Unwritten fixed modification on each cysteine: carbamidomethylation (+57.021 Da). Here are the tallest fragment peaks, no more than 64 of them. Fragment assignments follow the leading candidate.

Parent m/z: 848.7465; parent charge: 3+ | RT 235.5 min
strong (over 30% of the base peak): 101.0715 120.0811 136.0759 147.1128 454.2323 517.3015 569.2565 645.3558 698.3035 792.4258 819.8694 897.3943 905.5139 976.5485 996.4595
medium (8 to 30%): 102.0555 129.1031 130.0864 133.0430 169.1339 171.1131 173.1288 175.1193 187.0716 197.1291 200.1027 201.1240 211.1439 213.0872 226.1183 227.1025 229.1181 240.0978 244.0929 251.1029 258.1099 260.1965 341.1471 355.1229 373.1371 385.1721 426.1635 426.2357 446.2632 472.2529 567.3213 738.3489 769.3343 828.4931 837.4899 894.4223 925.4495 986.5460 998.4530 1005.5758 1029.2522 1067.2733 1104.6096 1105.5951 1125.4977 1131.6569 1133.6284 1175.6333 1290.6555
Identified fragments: 101.0715 (imm(Q)); 102.0555 (imm(E)); 120.0811 (imm(F)); 129.1031 (y(1)-18); 130.0864 (y(1)-17); 147.1128 (y(1)); 171.1131 (internal-GI); 187.0716 (internal-DA); 200.1027 (internal-AQ); 201.1240 (internal-ID-28); 213.0872 (b(2)); 229.1181 (internal-ID); 240.0978 (internal-EQ-18); 244.0929 (internal-QD); 258.1099 (internal-EQ); 260.1965 (y(2)); 341.1471 (b(4)); 355.1229 (internal-EQD-18); 373.1371 (internal-EQD); 426.2357 (a(5)); 446.2632 (y(4)); 454.2323 (b(5)); 517.3015 (y(5)); 569.2565 (b(6)); 645.3558 (y(6)); 698.3035 (b(7)); 769.3343 (b(8)); 792.4258 (y(7)); 897.3943 (b(9)); 905.5139 (y(8)); 976.5485 (y(9)); 996.4595 (b(10)); 1104.6096 (y(10)); 1125.4977 (b(11)); 1175.6333 (y(11)); 1290.6555 (y(12))
Proposed sequence: PDAGIDEAQVEQDAQALFQAGELK as its M+1 isotope, very likely
Mods: none | Elemental formula: C109H171N29O41 | Theoretical neutral mass: 2542.2187 Da | Source protein: Annexin A5 (ANXA5, P08758) | Measured neutral mass: 2543.218 Da (M+1 peak) | Stretches of unproven order: P1-D2, A3-G4, G21-E22

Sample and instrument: The sample originates from Homo sapiens. Conditions of this sample: material: cell line; strain: IOSE7675. The data were collected using HCD fragmentation.